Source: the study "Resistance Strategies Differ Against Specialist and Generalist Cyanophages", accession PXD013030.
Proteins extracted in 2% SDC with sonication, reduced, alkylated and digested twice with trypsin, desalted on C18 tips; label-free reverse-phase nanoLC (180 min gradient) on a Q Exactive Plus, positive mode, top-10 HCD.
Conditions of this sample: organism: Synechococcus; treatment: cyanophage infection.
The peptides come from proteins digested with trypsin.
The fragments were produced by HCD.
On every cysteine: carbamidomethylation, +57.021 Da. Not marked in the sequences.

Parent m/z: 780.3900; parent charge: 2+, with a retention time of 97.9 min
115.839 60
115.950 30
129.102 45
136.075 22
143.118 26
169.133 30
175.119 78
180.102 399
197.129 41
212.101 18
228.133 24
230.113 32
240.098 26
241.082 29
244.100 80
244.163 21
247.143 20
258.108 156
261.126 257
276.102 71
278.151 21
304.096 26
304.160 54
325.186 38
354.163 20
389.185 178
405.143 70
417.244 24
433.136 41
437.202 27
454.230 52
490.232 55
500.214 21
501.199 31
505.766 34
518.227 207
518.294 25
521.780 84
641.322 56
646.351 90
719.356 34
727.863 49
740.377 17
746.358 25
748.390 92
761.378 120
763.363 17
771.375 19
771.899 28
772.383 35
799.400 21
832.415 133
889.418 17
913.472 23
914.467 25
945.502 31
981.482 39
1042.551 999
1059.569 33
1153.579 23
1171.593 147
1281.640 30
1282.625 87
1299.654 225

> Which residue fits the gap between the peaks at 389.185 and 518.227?
The residue mass of glutamate (E) is 129.043, which matches the gap of 129.042.

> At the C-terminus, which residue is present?
R = arginine.

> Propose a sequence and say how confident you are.
  LM[+15.9949]QEPLADQTIER | 99%

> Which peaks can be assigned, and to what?
y1 175.119
y2 304.160
y3 417.244
y4 518.294
y5 646.351
y6 761.378
y7 832.415
y8 945.502
y9 1042.551
y9(2+) 521.780
y10 1171.593
y11 1299.654
b2 261.126
b3 389.185
b4 518.227
b7 799.400
y10-H2O 1153.579
y11-H2O 1281.640
y11-NH3 1282.625
y11-H2O(2+) 641.322
b2-CH4SO 197.129
b3-CH4SO 325.186
b4-CH4SO 454.230
b4-H2O 500.214
b4-NH3 501.199
a4 490.232
prec-CH4SO(2+) 748.390
QT-H2O internal 212.101
QT internal 230.113
QE-H2O internal 240.098
QE internal 258.108
M[+15.9949]Q internal 276.102
M[+15.9949]QE internal 405.143